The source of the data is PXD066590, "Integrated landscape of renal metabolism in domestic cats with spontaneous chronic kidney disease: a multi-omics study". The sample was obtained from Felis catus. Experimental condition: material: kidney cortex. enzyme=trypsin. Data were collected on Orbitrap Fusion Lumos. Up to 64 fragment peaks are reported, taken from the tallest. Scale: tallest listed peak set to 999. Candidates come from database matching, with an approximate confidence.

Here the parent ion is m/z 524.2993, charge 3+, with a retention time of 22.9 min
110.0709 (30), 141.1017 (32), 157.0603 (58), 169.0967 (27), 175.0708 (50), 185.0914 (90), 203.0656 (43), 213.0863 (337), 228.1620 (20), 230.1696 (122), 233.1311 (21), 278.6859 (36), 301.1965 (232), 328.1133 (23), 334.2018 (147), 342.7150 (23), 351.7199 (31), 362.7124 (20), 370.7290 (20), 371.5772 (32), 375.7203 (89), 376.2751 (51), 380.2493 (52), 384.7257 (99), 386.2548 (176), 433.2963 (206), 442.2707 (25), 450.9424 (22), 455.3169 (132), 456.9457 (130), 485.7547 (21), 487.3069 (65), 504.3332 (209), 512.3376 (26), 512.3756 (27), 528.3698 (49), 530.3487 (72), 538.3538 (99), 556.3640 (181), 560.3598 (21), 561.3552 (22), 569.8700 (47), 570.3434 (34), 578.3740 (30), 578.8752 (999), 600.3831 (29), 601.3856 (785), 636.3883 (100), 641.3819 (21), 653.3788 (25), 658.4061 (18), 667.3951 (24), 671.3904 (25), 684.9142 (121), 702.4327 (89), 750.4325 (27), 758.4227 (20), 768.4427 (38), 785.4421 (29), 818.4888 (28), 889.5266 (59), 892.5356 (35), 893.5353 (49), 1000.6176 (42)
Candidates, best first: {"SDPDPK(tmt)TPAGK(tmt)": "secure"}
Modified residues: a TMT 6/10/11-plex tag on K6 and a TMT 6/10/11-plex tag on K11
Formula: C63[13C]8H117N15[15N]2O22
Monoisotopic mass: 1569.8768 Da
Source protein: Medium-chain specific acyl-CoA dehydrogenase, mitochondrial (ALDH1A3, A0ABI7Y1A1)
Protein positions: 267-277
Species: Felis catus
Precursor neutral mass: 1569.876 Da
Order taken from the database: S1-D2
Peak labels: 376.2751 y1; 433.2963 y2; 504.3332 y3; 601.3856 y4; 301.1965 y4(2+); 702.4327 y5; 351.7199 y5(2+); 530.3487 y6(2+); 578.8752 y7(2+); 636.3883 y8(2+); 684.9142 y9(2+); 456.9457 y9(3+); 203.0656 b2; 485.7547 b7(2+); 487.3069 y3-NH3; 342.7150 y5-H2O(2+); 569.8700 y7-H2O(2+); 175.0708 a2; 141.1017 int. PA-CO; 169.0967 int. PA; 185.0914 int. DP-CO; 213.0863 int. DP; 328.1133 int. DPD; 455.3169 int. PK(tmt); 538.3538 int. PK(tmt)T-H2O; 556.3640 int. PK(tmt)T; 570.3434 int. DPK(tmt); 667.3951 int. PDPK(tmt); 671.3904 int. DPK(tmt)T; 768.4427 int. PDPK(tmt)T; 230.1696 whole tag